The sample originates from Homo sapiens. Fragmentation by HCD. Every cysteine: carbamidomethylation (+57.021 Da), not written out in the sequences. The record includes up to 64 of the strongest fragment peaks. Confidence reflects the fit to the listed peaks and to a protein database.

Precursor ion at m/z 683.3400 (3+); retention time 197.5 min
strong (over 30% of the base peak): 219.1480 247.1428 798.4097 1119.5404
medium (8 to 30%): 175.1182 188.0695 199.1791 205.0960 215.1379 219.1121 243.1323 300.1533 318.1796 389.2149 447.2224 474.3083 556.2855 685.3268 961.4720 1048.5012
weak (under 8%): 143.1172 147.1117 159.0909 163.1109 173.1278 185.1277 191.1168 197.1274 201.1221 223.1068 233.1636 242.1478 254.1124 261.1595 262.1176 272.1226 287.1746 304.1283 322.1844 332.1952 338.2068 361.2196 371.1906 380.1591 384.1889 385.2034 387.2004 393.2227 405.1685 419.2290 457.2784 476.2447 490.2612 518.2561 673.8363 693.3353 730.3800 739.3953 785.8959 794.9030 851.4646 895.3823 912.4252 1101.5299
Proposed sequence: (ac)-EFHARFVASYLEYAFR
Est. probability: 99%
Modifications: acetylation on the N-terminus
Calculated monoisotopic mass: 2046.9952 Da
Mass error: +1.5 ppm
Matched intensity: 37%
Order not fixed by the main ion series: E1-V7
Fragment annotation: 175.12: y_1, 322.18: y_2, 393.22: y_3, 556.29: y_4, 685.33: y_5, 798.41: y_6, 961.47: y_7, 1048.50: y_8, 1119.54: y_9, 1101.53: y_9-H2O, 912.43: b_7-NH3, 318.18: FVA internal